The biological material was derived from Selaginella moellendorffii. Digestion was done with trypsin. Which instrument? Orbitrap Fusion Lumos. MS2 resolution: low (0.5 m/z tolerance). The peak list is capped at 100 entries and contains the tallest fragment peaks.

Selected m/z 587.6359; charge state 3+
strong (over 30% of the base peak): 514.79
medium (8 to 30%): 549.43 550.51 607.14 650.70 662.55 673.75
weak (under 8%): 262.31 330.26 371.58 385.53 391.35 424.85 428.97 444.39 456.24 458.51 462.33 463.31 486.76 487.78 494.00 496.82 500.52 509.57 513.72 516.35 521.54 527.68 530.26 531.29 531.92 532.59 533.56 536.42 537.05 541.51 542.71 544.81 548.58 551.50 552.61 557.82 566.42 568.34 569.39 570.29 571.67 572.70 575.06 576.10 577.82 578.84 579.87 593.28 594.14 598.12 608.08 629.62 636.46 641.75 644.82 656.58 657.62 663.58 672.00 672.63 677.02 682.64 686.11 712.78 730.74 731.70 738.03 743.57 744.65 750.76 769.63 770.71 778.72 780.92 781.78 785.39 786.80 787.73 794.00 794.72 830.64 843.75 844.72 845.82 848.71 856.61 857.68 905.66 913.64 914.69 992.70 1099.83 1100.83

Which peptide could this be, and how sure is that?
RIEQEISGWLSAESR (almost certain, 99%)

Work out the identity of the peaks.
391.35 (y(3)) | 428.97 (b(7)(2+)) | 462.33 (y(4)) | 463.31 (y(4) iso1) | 549.43 (y(5)) | 607.14 (b(10)(2+)) | 650.70 (b(11)(2+)) | 656.58 (b(5)) | 657.62 (b(5) iso1) | 662.55 (y(6)) | 663.58 (y(6) iso1) | 686.11 (b(12)(2+)) | 750.76 (b(13)(2+)) | 769.63 (b(6)) | 848.71 (y(7)) | 913.64 (b(8)) | 914.69 (b(8) iso1) | 992.70 (y(9)) | 1099.83 (b(9)) | 1100.83 (b(9) iso1)

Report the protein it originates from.
Apple domain-containing protein (SELMODRAFT_430784, D8TAI2), residues 1236 to 1250 (not unique: other genes encoding it, 1).

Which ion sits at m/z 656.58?
The ion at m/z 656.58 is b(5), corresponding to the first 5 residues (RIEQE), charge 1+.